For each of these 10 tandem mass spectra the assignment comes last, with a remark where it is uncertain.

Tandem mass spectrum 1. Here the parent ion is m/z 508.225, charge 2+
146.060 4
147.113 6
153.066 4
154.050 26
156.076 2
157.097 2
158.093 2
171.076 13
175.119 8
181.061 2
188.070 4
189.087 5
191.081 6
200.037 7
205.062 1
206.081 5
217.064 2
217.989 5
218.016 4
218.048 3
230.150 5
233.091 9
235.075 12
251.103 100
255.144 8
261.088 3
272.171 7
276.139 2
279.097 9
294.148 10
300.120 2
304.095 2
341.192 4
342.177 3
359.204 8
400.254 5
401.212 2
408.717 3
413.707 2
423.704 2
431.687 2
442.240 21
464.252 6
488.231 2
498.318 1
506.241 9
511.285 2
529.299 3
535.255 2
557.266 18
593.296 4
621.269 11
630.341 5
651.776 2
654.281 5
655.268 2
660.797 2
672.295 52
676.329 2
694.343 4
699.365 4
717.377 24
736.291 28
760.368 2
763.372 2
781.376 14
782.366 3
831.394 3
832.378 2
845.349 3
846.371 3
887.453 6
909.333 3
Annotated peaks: 147.113 [y1] | 294.148 [y2] | 464.252 [y4] | 593.296 [y5] | 694.343 [y6] | 781.376 [y7] | 235.075 [b2] | 230.150 [y2-CH4SO] | 276.139 [y2-H2O] | 400.254 [y4-CH4SO] | 529.299 [y5-CH4SO] | 630.341 [y6-CH4SO] | 676.329 [y6-H2O] | 717.377 [y7-CH4SO] | 763.372 [y7-H2O] | 171.076 [b2-CH4SO] | 217.064 [b2-H2O] | 304.095 [b3-H2O]
Possible peptides:
1. SM(+15.99)STEGLM(+15.99)K, probability 90%
Modified residues: oxidation on M2 and oxidation on M8
Calculated mass: 1014.4362 Da
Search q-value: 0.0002
Precursor neutral mass: 1014.435 Da
Order taken from the database: S1-M2, G6-L7

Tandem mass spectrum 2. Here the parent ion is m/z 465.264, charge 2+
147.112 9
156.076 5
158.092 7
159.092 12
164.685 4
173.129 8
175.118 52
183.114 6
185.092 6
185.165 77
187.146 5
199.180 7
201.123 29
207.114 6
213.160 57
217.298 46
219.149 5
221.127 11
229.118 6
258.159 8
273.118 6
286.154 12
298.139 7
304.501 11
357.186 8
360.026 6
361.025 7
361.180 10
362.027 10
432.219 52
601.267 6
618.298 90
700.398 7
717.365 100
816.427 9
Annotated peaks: 175.118 [y1] | 361.180 [y3] | 432.219 [y4] | 618.298 [y5] | 717.365 [y6] | 816.427 [y7] | 213.160 [b2] | 158.092 [y1-NH3] | 273.118 [y2-NH3] | 601.267 [y5-NH3] | 185.165 [a2] | 258.159 [int. VW-CO] | 286.154 [int. VW] | 159.092 [W immonium]
Possible peptides:
1. LVVWAADR, probability 99%
Modified residues: none
Calculated mass: 928.5131 Da
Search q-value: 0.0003
Precursor neutral mass: 928.513 Da
Order taken from the database: A6-D7

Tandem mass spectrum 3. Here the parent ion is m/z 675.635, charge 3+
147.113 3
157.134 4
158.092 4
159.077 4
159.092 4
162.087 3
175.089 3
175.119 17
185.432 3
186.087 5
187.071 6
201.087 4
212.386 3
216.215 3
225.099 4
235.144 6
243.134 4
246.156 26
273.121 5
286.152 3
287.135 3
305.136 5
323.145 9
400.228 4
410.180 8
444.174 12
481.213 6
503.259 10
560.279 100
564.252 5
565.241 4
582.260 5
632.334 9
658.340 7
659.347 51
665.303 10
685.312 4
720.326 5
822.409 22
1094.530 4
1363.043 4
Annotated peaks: no assignments
Possible peptides: no reliable match
Precursor neutral mass: 2023.883 Da

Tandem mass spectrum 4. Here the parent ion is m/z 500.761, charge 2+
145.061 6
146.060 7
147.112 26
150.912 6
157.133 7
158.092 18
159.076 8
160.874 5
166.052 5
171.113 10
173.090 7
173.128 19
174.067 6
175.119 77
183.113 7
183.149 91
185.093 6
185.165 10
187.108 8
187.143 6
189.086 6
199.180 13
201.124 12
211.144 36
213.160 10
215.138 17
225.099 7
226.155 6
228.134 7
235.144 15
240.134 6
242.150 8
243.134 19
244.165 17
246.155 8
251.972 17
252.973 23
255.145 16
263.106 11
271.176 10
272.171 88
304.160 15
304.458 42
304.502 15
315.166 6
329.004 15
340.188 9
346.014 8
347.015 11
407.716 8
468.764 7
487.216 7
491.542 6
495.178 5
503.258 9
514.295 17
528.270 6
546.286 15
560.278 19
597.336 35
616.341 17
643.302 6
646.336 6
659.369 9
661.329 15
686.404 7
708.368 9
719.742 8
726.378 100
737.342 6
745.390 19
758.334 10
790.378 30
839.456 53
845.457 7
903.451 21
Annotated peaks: 175.119 [y1] | 272.171 [y2] | 514.295 [y4] | 661.329 [y5] | 790.378 [y6] | 903.451 [y7] | 211.144 [b2] | 340.188 [b3] | 487.216 [b4] | 158.092 [y1-NH3] | 255.145 [y2-NH3] | 597.336 [y5-CH4SO] | 726.378 [y6-CH4SO] | 839.456 [y7-CH4SO] | 183.149 [a2]
Possible peptides:
1. PLEM(+15.99)IEPR, probability 80%
Precursor neutral mass: 999.507 Da

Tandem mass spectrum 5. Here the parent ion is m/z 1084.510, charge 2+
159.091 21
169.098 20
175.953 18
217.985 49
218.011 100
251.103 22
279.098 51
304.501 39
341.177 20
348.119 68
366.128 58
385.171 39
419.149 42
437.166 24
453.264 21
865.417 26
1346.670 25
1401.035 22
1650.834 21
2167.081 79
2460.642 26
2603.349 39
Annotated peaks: 1346.670 [y10] | 279.098 [b2] | 251.103 [a2] | 159.091 [W immonium]
Possible peptides:
1. YDVDTLDMVFLDHWKDR, probability 60%
Precursor neutral mass: 2167.005 Da

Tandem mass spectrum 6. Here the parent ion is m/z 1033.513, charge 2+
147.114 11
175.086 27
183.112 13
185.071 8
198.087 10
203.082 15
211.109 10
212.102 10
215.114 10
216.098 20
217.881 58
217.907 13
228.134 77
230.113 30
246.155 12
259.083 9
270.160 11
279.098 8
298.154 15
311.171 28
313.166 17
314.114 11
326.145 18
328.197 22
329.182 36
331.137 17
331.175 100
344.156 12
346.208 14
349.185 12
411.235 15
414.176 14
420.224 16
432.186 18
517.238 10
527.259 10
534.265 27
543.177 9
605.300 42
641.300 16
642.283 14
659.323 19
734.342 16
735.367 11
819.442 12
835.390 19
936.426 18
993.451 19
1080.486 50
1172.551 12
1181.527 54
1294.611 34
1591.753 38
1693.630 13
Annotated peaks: no assignments
Possible peptides: unknown
Precursor neutral mass: 2065.011 Da

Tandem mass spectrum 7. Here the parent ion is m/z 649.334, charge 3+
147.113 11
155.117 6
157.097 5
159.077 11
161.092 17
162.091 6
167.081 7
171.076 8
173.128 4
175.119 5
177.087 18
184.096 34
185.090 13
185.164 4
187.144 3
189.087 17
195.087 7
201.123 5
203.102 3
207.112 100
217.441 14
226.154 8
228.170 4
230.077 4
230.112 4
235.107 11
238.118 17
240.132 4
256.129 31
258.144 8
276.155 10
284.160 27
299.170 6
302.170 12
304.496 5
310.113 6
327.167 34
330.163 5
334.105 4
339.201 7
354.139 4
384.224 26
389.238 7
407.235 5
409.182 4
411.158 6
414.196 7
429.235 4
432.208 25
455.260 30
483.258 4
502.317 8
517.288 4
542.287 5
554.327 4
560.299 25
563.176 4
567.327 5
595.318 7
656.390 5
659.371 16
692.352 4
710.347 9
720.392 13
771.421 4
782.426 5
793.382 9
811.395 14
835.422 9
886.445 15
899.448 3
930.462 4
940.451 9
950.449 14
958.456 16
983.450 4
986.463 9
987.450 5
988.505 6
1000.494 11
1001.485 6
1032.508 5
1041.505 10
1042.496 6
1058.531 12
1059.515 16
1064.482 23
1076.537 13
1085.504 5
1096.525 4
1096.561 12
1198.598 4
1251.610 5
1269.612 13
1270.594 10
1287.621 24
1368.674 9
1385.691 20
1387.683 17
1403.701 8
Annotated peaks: no assignments
Possible peptides: unidentified
Precursor neutral mass: 1944.980 Da

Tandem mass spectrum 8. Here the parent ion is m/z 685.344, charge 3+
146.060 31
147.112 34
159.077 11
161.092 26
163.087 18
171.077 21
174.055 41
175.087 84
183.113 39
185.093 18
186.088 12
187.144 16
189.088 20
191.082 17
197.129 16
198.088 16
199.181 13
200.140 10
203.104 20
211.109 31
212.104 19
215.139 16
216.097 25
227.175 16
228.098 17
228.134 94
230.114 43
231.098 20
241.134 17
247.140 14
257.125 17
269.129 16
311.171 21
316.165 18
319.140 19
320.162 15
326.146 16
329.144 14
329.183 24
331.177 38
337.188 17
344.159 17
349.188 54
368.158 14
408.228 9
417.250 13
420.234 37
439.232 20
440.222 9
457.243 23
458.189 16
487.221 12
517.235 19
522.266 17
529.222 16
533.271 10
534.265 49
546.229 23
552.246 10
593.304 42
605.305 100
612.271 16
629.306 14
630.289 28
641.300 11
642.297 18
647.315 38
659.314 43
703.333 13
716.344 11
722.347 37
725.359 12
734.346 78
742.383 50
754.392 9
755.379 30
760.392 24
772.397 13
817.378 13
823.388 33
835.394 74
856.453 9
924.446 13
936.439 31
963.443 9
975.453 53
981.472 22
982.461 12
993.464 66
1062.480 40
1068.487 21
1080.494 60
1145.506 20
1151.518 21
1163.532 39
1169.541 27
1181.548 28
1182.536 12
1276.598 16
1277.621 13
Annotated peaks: 147.112 [y1] | 982.461 [y8] | 257.125 [b2] | 457.243 [b4] | 659.314 [b6] | 772.397 [b7] | 725.359 [y13-NH3 2+] | 439.232 [b4-H2O] | 440.222 [b4-NH3] | 641.300 [b6-H2O] | 642.297 [b6-NH3] | 754.392 [b7-H2O] | 755.379 [b7-NH3]
Possible peptides:
1. QQTVMAIATKIALQM[+15.9949]NC[+45.9877]K, probability 90%
Precursor neutral mass: 2053.010 Da

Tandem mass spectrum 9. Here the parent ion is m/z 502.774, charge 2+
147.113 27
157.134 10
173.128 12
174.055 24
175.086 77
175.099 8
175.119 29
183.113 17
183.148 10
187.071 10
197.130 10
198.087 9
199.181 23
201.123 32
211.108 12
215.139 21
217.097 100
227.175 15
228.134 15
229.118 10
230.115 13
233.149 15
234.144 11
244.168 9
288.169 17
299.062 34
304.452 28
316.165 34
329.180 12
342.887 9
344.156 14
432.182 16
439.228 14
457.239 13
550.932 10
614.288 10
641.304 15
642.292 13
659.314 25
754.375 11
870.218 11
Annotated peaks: no assignments
Possible peptides: no confident match
Precursor neutral mass: 1003.533 Da

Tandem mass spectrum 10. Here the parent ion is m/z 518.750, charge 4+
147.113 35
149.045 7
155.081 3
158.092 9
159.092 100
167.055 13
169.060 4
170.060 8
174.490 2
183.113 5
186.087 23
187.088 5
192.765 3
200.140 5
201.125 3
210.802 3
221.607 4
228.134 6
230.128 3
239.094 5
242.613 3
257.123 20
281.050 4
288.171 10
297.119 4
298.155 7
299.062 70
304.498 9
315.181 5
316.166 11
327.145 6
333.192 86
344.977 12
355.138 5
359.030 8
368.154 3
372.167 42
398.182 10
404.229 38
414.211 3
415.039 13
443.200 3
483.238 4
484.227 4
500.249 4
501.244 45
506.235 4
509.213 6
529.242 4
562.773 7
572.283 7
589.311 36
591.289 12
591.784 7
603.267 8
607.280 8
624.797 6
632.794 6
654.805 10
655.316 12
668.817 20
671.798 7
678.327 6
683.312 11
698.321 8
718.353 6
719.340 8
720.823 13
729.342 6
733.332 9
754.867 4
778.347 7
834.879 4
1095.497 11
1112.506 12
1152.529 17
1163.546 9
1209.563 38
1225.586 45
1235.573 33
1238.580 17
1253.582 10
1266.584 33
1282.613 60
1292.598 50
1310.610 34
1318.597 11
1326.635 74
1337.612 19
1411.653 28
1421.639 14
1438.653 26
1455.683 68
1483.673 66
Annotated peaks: no assignments
Possible peptides: no confident match
Precursor neutral mass: 2070.971 Da

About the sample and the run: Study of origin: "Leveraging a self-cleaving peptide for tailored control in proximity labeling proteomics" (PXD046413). Organism: Homo sapiens. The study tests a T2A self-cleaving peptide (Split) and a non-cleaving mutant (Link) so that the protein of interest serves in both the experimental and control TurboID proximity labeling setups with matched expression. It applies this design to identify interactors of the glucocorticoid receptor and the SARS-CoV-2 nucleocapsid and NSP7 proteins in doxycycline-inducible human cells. The protein sample was treated with trypsin for digestion. Instrument: Q Exactive HF. Fragment m/z values are singly charged equivalents where a charge could be assigned, and as recorded otherwise.